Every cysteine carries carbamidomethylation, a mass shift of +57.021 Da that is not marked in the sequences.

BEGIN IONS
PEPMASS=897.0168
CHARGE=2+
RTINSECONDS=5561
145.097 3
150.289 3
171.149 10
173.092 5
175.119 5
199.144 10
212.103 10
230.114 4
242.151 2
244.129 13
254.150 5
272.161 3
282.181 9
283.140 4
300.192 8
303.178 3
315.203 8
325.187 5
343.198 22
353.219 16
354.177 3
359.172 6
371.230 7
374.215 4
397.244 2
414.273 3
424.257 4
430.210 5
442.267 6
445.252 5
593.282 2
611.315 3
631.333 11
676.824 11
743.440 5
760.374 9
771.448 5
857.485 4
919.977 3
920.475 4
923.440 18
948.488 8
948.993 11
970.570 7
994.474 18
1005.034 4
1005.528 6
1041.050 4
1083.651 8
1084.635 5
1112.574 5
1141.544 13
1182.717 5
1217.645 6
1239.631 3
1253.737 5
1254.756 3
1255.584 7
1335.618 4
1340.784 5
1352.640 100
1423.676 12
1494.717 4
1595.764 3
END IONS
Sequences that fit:
- VPANASAVILNPTLVASR, probable, 90%
Formula: C79H137N23O24 | Error: -0.9 ppm | Bonds covered: 7 of 17 | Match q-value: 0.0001 | Protein match: Mce-family protein Mce1D (mce1D, O07416) | Residues: 97-114 | Organism: Mycobacterium tuberculosis
Ion assignments: 175.119 is y1, 611.315 is b7, 743.440 is y7, 857.485 is y8, 970.570 is y9, 1083.651 is y10, 1182.717 is y11, 1340.784 is y13
Further peaks fit a co-eluting peptide: VVTAAPNFAYEWAAQR (2+), giving 199.144 is b2, 300.192 is b3, 303.178 is y2, 371.230 is b4, 374.215 is y3, 442.267 is b5, 445.252 is y4, 631.333 is y5, 760.374 is y6, 923.440 is y7, 994.474 is y8, 1141.544 is y9, 1255.584 is y10, 1352.640 is y11, 1423.676 is y12, 1494.717 is y13, 1595.764 is y14

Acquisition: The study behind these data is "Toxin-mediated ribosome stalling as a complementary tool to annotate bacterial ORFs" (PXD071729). Origin (species): Mycobacterium tuberculosis H37Rv. Protease: trypsin. Data acquired on Orbitrap Eclipse.